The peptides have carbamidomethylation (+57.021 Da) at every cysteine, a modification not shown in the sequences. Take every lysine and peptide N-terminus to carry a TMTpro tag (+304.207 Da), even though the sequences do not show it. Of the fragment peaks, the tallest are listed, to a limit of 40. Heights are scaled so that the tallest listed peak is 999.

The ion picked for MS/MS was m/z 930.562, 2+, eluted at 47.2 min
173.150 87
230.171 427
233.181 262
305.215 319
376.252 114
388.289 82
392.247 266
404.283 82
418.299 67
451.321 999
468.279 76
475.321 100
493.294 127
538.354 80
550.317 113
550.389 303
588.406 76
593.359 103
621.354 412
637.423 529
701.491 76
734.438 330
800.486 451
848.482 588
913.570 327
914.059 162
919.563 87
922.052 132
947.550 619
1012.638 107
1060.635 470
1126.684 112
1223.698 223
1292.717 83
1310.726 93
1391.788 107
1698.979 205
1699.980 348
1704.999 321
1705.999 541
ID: STGALNVLYSVK (confident)
Modifications: only the fixed ones
Elemental formula: C72[13C]14H144N16[15N]4O24
Theoretical neutral mass: 1859.1013 Da
Matched intensity: 68%
Source protein: Sacsin (SACS, Q9NZJ4)
Residues: 2755-2766
Organism: Homo sapiens
Order taken from the database: none
Marked peaks: whole tag at 305.215, b1 at 392.247, y1 at 451.321, b2 at 493.294, b3 at 550.317, y2 at 550.389, a4 at 593.359, b4 at 621.354, y3 at 637.423, b5 at 734.438, y4 at 800.486, b6 at 848.482, y5 at 913.570, precursor-NH3 2+ at 922.052, b7 at 947.550, y6 at 1012.638, b8 at 1060.635, y7 at 1126.684, b9 at 1223.698, b10-H2O at 1292.717, b10 at 1310.726, b11-H2O at 1391.788

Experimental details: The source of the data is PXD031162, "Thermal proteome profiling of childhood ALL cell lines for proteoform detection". The sample under study is from Homo sapiens. Sample details: material: cells; health: childhood B cell precursor acute lymphoblastic leukemia; extract: soluble protein after heat treatment; fraction: 56. The digesting enzyme was trypsin. Mass spectrometer Q Exactive HF, fragmentation HCD.